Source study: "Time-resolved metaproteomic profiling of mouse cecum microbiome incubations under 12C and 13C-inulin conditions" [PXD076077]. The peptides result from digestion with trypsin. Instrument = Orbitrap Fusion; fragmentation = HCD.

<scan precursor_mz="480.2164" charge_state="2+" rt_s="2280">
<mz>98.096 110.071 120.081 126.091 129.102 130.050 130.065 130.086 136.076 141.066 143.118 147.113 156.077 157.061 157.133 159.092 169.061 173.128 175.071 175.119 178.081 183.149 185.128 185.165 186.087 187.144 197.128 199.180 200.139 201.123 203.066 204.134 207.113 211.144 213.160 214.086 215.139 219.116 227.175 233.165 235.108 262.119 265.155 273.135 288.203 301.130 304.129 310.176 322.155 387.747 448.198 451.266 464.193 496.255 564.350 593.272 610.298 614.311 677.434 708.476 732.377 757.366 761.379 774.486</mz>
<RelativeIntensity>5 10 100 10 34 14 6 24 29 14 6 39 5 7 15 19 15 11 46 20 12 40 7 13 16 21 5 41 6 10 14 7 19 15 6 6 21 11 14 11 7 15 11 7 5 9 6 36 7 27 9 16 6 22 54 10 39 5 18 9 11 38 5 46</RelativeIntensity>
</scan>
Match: DSFNWYK
Estimated confidence: 99%
Molecular formula: C46H58N10O13
Calculated monoisotopic mass: 958.4185 Da
Mass error: -0.2 ppm
Intensity explained: 41%
Backbone bonds with an ion: 5 of 6
Neutral mass: 958.418 Da
Residues whose order the peaks leave open: D1-S2
Peaks accounted for: 120.081 [Imm-F], 129.102 [y1-H2O], 130.086 [y1-NH3], 136.076 [Imm-Y], 147.113 [y1], 159.092 [Imm-W], 175.071 [a2], 203.066 [b2], 310.176 [y2], 448.198 [internal FNW], 464.193 [internal NWY], 496.255 [y3], 593.272 [y4-NH3], 610.298 [y4], 757.366 [y5]